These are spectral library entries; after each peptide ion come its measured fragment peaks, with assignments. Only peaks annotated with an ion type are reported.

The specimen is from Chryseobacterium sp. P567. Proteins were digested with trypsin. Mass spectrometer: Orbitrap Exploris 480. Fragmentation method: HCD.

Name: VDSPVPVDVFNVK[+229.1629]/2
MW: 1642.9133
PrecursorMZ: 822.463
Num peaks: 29
120.081 28 imm. F
157.097 7 SP-CO internal
169.133 60 PV-CO internal
185.092 11 SP internal
197.128 31 PV internal
215.103 18 b2
230.170 73 intact tag
266.150 9 SPV-H2O internal
284.124 10 b3-H2O
284.160 11 SPV internal
302.134 11 b3
312.156 45 PVD internal
376.276 66 y1
381.176 11 b4-H2O
399.187 22 b4
411.223 19 VPVD internal
475.345 29 y2
498.257 7 b5
573.838 15 y8++
589.387 41 y3
672.335 5 PVDVFN internal
676.364 9 b7-H2O
736.454 64 y4
813.946 6 precursor-NH3++
835.523 23 y5
950.548 45 y6
1049.617 10 y7
1129.644 6 y8-NH3
1146.671 100 y8
Match confidence: secure

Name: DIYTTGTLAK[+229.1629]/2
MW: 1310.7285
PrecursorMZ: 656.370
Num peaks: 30
136.076 97 imm. Y
175.108 3 TT-CO internal
185.092 13 TT-H2O internal
201.123 65 a2
203.102 5 TT internal
229.118 37 b2
230.170 33 intact tag
237.123 9 YT-CO internal
242.113 5 TTG-H2O internal
247.107 13 YT-H2O internal
260.124 3 TTG internal
265.118 14 YT internal
350.731 3 y5-H2O++
376.276 58 y1
392.182 12 b3
401.256 3 y6-H2O++
447.313 100 y2
475.219 8 b4-H2O
493.230 4 b4
560.396 46 y3
576.266 5 b5-H2O
661.444 30 y4
700.456 11 y5-H2O
718.465 74 y5
801.503 10 y6-H2O
819.512 49 y6
902.555 6 y7-H2O
920.561 28 y7
1065.612 4 y8-H2O
1083.628 6 y8
Match confidence: secure

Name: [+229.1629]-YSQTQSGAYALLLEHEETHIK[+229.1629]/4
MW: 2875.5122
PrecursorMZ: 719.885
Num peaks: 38
110.071 37 imm. H
136.076 100 imm. Y
199.181 8 LL-CO internal
207.113 8 AY-CO internal
216.098 11 SQ internal
227.175 10 LL internal
230.170 44 intact tag
235.107 10 AY internal
267.108 11 EH internal
376.276 71 y1
393.234 9 b1
480.265 19 b2
489.360 38 y2
493.279 8 y6++
561.809 44 y7++
580.325 8 a3
608.325 42 b3
617.322 11 y8-H2O++
626.330 22 y8++
626.418 25 y3
682.872 33 y9++
691.355 13 b4-H2O
709.372 35 b4
727.465 26 y4
739.413 38 y10++
795.955 28 y11++
831.473 26 y12++
837.424 21 b5
856.510 19 y5
913.005 16 y13++
924.463 7 b6
981.481 17 b7
985.551 22 y6
1020.550 9 y16++
1035.496 9 b8-NH3
1052.519 38 b8
1122.609 22 y7
1251.647 15 y8
Match confidence: secure

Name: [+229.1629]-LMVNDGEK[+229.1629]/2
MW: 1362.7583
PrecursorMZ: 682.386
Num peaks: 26
230.170 100 intact tag
315.259 27 a1
343.254 54 b1
376.276 33 y1
446.300 8 a2
474.294 49 b2
505.318 6 y2
545.369 7 a3
562.339 84 y3
573.363 24 b3
659.409 1 a4
660.341 2 y4-NH3
673.382 10 precursor-H2O++
673.874 16 precursor-NH3++
677.366 15 y4
687.406 13 b4
774.382 5 y5-NH3
785.410 2 b5-NH3
791.408 34 y5
802.433 59 b5
859.454 5 b6
890.476 25 y6
960.503 5 a7
988.495 16 b7
1004.494 2 y7-NH3
1021.517 43 y7
Match confidence: secure

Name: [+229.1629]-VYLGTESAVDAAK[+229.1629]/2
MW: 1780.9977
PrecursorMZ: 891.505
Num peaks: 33
136.076 4 imm. Y
230.170 100 intact tag
301.243 40 a1
329.238 75 b1
376.275 49 y1
447.313 22 y2
464.306 10 a2
492.302 62 b2
518.349 79 y3
577.390 10 a3
605.385 38 b3
633.376 31 y4
662.408 18 b4
732.446 17 y5
735.461 3 a5
763.456 11 b5
803.480 13 y6
873.494 5 y7-NH3
874.480 9 b6-H2O
882.501 22 precursor-H2O++
979.528 16 b7
1019.559 12 y8
1032.558 6 b8-H2O
1050.567 17 b8
1120.603 14 y9
1149.634 14 b9
1159.611 3 y10-H2O
1177.624 45 y10
1264.662 39 b10
1290.708 23 y11
1335.701 10 b11
1406.735 9 b12
1453.773 38 y12
Match confidence: secure